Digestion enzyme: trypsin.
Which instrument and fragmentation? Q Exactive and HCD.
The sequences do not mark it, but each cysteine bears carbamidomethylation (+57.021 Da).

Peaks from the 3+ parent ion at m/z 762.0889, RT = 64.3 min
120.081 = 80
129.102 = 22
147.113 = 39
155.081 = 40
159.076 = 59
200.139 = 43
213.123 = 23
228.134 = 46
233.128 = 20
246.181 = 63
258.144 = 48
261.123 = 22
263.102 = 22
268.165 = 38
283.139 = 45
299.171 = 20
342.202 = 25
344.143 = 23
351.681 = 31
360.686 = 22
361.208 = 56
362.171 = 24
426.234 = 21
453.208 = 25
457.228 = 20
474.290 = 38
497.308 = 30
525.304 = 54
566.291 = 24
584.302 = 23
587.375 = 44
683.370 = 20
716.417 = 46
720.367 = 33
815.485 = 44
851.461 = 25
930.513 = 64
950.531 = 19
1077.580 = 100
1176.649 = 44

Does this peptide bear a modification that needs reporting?
Modifications to report: none.

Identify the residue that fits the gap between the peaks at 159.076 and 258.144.
The separation is 99.068, consistent with valine (V) at residue mass 99.068.

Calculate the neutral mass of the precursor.
Mass (neutral) 2283.245 Da, computed as (m/z − 1.00728) × 3.

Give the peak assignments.
y9 at 1077.58 | imm F at 120.08 | y8 at 930.51 | y2 at 246.18 | b2 at 159.08 | y3 at 361.21 | b6 at 525.30 | b3 at 258.14 | y6 at 716.42 | int. PAN at 283.14 | y5 at 587.38 | y10 at 1176.65 | y7 at 815.49 | int. PG at 155.08 | y1 at 147.11 | y4 at 474.29 | int. PGI at 268.17 | a6 at 497.31 | int. VEL at 342.20 | int. VFD at 362.17 | int. PANSTL at 584.30 | int. DVE at 344.14 | y1-H2O at 129.10 | int. FD at 263.10 | int. DVEL at 457.23

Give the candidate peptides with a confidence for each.
TGVPGIPANSTLVFDVELLDVK
Confidence in the match: confident
Runners-up: none in contention

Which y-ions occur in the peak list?
y1, y2, y3, y4, y5, y6, y7, y8, y9 and y10.